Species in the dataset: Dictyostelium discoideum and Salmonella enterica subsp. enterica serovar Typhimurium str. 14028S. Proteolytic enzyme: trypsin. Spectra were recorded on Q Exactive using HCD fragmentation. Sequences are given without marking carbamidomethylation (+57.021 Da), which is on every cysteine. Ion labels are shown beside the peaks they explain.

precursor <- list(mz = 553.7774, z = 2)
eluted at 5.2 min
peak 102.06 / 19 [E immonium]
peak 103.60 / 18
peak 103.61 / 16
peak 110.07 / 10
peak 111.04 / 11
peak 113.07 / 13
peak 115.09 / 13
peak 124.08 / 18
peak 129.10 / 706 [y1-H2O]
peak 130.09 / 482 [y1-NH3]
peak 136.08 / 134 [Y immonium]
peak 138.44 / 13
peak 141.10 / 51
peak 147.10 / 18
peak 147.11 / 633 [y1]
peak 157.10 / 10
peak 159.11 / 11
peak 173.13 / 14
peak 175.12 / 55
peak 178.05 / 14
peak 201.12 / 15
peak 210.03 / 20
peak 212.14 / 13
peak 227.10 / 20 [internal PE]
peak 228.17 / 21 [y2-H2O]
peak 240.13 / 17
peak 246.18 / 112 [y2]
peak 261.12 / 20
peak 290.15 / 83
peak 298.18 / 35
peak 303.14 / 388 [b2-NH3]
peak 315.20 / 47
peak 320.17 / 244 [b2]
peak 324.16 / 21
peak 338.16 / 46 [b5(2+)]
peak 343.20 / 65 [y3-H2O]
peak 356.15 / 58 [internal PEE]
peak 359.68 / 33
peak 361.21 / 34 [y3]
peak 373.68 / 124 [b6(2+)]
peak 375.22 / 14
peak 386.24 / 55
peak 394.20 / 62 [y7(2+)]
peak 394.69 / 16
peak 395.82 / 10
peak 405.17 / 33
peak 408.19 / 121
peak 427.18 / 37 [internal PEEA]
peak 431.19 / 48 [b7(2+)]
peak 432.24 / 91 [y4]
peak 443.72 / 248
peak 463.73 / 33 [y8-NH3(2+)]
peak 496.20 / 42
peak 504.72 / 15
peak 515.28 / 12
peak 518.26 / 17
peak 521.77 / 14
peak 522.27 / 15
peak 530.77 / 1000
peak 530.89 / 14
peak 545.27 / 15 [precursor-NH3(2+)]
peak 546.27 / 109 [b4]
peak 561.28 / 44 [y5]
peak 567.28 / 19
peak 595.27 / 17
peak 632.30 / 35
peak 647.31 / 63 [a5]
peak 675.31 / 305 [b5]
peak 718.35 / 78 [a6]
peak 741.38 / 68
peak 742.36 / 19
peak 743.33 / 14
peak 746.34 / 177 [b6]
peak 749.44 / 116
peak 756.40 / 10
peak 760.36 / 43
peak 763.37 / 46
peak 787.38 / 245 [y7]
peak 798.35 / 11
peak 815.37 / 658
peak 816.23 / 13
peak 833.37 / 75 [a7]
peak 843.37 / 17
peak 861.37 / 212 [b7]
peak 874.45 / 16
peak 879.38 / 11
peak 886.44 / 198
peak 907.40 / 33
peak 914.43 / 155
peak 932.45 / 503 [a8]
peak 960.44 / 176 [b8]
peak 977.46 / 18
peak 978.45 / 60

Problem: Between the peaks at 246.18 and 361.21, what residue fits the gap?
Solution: The residue mass of serine (S) with formylation is 115.03, which matches the gap of 115.03.

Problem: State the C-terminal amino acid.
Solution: K, that is, lysine.

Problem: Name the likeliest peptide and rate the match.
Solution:
- YRPEEAS(+27.99)VK (confidence 90%)

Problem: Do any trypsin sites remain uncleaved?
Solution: No missed sites.

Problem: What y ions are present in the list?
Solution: y1, y2, y3, y4, y5 and y7.

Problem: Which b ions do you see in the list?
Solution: b2, b4, b5, b6, b7 and b8.

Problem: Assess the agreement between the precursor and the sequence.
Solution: The calculated value is m/z 553.7775, and the resulting error is -0.1 ppm.